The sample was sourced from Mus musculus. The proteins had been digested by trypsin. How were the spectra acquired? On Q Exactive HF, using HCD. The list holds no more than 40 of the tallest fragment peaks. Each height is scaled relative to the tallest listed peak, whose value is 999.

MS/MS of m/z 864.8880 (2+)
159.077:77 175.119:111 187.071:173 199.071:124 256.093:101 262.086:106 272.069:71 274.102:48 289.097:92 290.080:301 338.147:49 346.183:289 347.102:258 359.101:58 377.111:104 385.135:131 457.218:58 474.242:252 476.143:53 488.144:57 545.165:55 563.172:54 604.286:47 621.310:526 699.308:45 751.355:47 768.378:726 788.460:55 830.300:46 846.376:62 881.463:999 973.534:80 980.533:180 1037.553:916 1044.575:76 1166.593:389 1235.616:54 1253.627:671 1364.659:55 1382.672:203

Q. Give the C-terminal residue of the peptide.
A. Arginine, symbol R.

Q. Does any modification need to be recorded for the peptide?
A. Yes. Present: carbamidomethylation on C3 and deamidation on Q4.

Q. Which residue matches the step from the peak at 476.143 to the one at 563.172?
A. The interval measures 87.029 and matches serine (S), residue mass 87.032.

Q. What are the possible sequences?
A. GEC(cam)Q(deam)SEGVLFFQGNR, very high

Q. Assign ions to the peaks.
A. 881.463 [y7], 1037.553 [y9], 768.378 [y6], 1253.627 [y11], 621.310 [y5], 1166.593 [y10], 290.080 [internal EC(cam)], 346.183 [y3], 347.102 [b3], 474.242 [y4], 1382.672 [y12], 980.533 [y8], 187.071 [b2], 175.119 [y1], 262.086 [internal EC(cam)-CO], 377.111 [internal C(cam)Q(deam)S], 256.093 [internal SEG-H2O], 159.077 [a2], 272.069 [internal EC(cam)-H2O], 359.101 [internal C(cam)Q(deam)S-H2O], 457.218 [y4-NH3], 1364.659 [y12-H2O], 545.165 [b5-H2O], 1235.616 [y11-H2O], 563.172 [b5], 476.143 [b4], 274.102 [internal SEG], 751.355 [y6-NH3], 604.286 [y5-NH3], 830.300 [b8-H2O]

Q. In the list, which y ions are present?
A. y1, y3, y4, y5, y6, y7, y8, y9, y10, y11 and y12.

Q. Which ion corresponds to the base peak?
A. m/z 881.463 is y7: the last 7 residues (LFFQGNR), charge 1+.

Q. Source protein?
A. Hemopexin (Hpx, Q91X72), residues 151 to 165; number of other genes with the same peptide: 1.